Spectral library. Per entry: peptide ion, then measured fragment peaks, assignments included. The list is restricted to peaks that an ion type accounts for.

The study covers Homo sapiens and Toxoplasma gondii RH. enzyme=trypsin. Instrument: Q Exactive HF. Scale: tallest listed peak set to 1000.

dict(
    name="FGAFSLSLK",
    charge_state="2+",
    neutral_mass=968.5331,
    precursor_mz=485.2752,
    peaks=[(120.081, 555, "imm. F"), (129.103, 94, "y1-H2O"), (147.113, 73, "y1"), (177.103, 47, "a2"), (205.098, 178, "b2"), (260.198, 65, "y2"), (347.230, 195, "y3"), (460.314, 56, "y4"), (547.344, 342, "y5"), (694.418, 356, "y6"), (765.452, 216, "y7"), (822.472, 1000, "y8")]
)
Conf.: 0.99